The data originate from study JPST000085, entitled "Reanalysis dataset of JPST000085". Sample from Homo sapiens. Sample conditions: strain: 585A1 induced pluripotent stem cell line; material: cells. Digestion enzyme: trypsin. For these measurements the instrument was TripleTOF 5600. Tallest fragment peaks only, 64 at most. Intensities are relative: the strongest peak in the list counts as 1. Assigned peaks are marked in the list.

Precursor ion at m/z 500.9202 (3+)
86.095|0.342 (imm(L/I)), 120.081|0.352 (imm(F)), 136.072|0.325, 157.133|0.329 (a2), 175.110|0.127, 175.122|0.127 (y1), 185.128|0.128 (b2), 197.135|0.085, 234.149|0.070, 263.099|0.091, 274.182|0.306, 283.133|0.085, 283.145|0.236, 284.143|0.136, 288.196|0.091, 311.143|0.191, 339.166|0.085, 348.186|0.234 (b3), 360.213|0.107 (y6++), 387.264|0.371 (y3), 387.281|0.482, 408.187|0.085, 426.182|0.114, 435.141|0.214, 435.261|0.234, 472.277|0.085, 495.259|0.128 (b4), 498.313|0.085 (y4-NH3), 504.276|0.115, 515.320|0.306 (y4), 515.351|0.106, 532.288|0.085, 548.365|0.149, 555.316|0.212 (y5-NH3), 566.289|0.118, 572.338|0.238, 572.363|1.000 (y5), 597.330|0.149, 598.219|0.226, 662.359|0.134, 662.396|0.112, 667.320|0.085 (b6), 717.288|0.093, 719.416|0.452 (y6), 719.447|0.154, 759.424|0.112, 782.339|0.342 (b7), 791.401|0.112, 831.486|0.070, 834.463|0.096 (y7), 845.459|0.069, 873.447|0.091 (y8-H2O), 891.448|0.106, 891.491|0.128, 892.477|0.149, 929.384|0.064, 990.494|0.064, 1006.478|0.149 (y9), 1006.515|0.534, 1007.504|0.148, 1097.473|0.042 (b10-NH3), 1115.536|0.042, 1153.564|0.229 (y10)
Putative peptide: AIYFDGDFGQIVR
Chance of being right: 0.99
Modified residues: none
Theoretical neutral mass: 1499.7409 Da
Mass error: -1.4 ppm
Share of listed intensity explained: 45%
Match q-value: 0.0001
Protein: Elongation factor G, mitochondrial (GFM1, Q96RP9)
Position in protein: 222-234
Species: Homo sapiens
Residues whose order the peaks leave open: A1-I2, D5-G6, I11-V12